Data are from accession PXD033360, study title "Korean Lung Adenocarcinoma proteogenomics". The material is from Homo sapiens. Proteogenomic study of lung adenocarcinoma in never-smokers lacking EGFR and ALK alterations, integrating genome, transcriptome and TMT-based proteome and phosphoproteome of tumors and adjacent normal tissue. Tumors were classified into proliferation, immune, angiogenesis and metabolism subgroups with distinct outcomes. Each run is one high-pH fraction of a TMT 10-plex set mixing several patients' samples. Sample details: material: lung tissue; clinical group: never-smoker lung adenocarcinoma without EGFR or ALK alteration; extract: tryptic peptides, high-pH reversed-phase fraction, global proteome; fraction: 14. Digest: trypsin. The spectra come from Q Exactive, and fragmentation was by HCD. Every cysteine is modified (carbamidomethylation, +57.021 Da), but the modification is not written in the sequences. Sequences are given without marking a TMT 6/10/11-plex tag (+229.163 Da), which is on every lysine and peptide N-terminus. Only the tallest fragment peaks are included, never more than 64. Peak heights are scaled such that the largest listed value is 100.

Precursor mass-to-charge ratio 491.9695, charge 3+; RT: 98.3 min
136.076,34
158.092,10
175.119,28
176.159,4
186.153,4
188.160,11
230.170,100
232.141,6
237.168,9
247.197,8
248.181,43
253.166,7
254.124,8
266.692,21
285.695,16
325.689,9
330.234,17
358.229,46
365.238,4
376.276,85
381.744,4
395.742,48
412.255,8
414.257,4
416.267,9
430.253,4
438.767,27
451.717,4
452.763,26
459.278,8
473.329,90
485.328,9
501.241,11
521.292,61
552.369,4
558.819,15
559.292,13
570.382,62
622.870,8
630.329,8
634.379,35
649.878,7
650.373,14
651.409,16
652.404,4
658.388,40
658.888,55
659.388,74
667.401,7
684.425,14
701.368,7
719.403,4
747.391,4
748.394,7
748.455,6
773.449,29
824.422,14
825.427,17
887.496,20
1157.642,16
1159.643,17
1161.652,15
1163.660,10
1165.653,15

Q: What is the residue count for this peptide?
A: Number of residues: 8.

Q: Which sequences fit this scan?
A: QYLRNPPK
Reliability: high

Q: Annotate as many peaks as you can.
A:
- 136.08: Imm-Y
- 230.17: tag ion
- 237.17: y2^2
- 285.70: y3^2
- 330.23: a1
- 358.23: b1
- 376.28: y1
- 395.74: b4^2
- 412.26: y5-NH3^2
- 452.76: b5^2
- 473.33: y2
- 521.29: b2
- 552.37: y3-H2O
- 570.38: y3
- 634.38: b3
- 667.40: y4-NH3
- 684.43: y4
- 773.45: b4-NH3
- 887.50: b5-NH3

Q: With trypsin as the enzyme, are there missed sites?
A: Yes: after R4 (1 in all).

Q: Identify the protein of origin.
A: SHC-transforming protein 1 (SHC1, P29353), residues 314 to 321.

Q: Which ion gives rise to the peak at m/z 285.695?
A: That peak, m/z 285.695, is y3^2: the last 3 residues (PPK), charge 2+.

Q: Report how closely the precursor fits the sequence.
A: Calculation gives m/z 491.9696, hence an error of -0.2 ppm.